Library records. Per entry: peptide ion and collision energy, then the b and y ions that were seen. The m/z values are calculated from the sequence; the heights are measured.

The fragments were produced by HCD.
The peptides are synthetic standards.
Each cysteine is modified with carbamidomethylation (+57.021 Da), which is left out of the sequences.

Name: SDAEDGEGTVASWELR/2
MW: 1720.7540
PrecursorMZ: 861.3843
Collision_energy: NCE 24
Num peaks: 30
175.119 12 y1
203.066 12 b2
274.103 25 b3
288.203 14 y2
403.146 20 b4
417.246 20 y3
518.173 20 b5
575.194 8 b6
603.325 20 y4
660.315 2 y12^2+
690.357 52 y5
704.237 25 b7
724.836 6 y13^2+
760.355 9 y14^2+
761.258 5 b8
761.394 83 y6
860.462 42 y7
862.306 11 b9
961.375 9 b10
961.510 21 y8
1018.532 100 y9
1032.412 6 b11
1119.444 2 b12
1147.574 19 y10
1204.596 42 y11
1305.523 1 b13
1319.623 38 y12
1434.566 2 b14
1448.665 8 y13
1519.702 1 y14

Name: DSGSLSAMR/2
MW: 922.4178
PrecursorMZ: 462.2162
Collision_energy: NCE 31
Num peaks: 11
175.119 18 y1
203.066 22 b2
260.088 5 b3
306.159 7 y2
347.120 8 b4
377.197 19 y3
464.229 100 y4
577.313 54 y5
664.345 38 y6
721.366 82 y7
808.398 2 y8

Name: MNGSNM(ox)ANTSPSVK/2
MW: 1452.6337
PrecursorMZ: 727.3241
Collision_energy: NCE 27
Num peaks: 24
147.113 23 y1
246.091 28 b2
246.181 9 y2
303.112 14 b3
333.213 8 y3
390.144 11 b4
430.266 100 y4
504.187 5 b5
517.298 40 y5
532.756 12 y10^2+
576.272 8 y11^2+
604.782 22 y12^2+
618.346 26 y6
661.804 26 y13^2+
722.260 6 b7
732.389 54 y7
803.426 62 y8
836.303 5 b8
937.350 5 b9
950.461 28 y9
1064.504 29 y10
1151.536 14 y11
1208.558 45 y12
1322.600 5 y13